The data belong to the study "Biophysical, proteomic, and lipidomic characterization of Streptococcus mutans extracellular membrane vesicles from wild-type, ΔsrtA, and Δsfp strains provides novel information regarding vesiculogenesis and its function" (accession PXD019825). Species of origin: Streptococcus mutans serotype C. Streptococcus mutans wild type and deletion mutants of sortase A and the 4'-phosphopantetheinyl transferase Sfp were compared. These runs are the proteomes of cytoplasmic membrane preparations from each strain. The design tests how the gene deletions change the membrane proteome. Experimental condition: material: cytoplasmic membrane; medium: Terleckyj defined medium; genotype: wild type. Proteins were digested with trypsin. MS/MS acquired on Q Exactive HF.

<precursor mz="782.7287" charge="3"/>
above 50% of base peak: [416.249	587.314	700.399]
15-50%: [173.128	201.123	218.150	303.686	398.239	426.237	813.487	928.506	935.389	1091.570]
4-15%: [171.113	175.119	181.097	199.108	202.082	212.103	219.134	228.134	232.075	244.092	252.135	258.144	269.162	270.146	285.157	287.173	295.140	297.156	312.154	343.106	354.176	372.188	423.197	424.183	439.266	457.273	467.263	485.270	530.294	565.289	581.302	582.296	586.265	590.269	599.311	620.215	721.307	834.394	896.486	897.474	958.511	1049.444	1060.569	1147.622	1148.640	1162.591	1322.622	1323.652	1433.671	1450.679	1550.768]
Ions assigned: 171.11 [IG internal]; 181.10 [PT-H2O internal]; 199.11 [PT internal]; 201.12 [y2-NH3]; 202.08 [b3]; 212.10 [NP internal]; 218.15 [y2]; 228.13 [LN internal]; 232.08 [C(cam)A internal]; 252.14 [PTA-H2O internal]; 258.14 [GSI internal]; 270.15 [PTA internal]; 285.16 [y6-H2O²⁺]; 297.16 [b4-H2O]; 354.18 [b5-H2O]; 372.19 [b5]; 398.24 [y4-H2O]; 416.25 [y4]; 426.24 [LNPT internal]; 457.27 [a6]; 467.26 [b6-H2O]; 485.27 [b6]; 530.29 [y5]; 581.30 [b7-H2O]; 582.30 [b7-NH3]; 586.27 [PTVQC(cam) internal]; 587.31 [y6]; 599.31 [b7]; 700.40 [y7]; 813.49 [y8]; 896.49 [b10]; 928.51 [y9]; 1091.57 [y10]; 1162.59 [y11]; 1322.62 [y12]; 1433.67 [y13-NH3]; 1450.68 [y13]
Likeliest peptide: GGSIGLNPTVQC(cam)AYDLLGNPTAK - 0.99
Elemental formula: C101H164N28O34S; Calculated monoisotopic mass: 2345.1685 Da; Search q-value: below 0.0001; From protein: 3-hydroxy-3-methylglutaryl coenzyme A reductase (IGS65_003485, A0AAX1K533); Taxon: Streptococcus mutans; Measured neutral mass: 2345.164 Da; Stretches of unproven order: G1-S3, I4-G5, P8-V10, P20-T21, A22-K23